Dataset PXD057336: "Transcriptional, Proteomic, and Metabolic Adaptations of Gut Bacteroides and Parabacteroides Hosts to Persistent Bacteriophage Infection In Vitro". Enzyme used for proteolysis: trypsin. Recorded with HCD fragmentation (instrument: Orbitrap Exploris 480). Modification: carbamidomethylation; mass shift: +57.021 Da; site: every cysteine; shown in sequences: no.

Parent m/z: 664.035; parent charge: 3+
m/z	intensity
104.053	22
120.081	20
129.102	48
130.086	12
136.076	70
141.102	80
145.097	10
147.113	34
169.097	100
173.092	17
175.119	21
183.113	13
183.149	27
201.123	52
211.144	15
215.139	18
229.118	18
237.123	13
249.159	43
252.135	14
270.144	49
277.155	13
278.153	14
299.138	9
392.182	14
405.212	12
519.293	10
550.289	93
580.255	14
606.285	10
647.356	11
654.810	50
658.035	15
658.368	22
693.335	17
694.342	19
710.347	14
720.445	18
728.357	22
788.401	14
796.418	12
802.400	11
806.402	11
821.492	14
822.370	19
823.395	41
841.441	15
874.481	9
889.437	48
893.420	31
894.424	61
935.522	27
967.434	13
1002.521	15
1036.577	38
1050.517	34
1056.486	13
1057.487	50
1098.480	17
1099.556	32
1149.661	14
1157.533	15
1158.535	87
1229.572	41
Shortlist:
#1 ELKDQNILTNTGLFQKK	99%
Mods: none; Molecular formula: C88H148N24O28; Observed mass: 1989.083 Da
Peak annotations:
m/z 120.081: imm(F)
m/z 129.102: y1-H2O
m/z 130.086: y1-NH3
m/z 147.113: y1
m/z 215.139: a2
m/z 658.035: prec-H2O+++
m/z 658.368: prec-H2O+++ 13C
m/z 710.347: b6-H2O
m/z 720.445: y6
m/z 728.357: b6
m/z 821.492: y7
m/z 841.441: b7
m/z 874.481: y15++
m/z 935.522: y8
m/z 1036.577: y9
m/z 1149.661: y10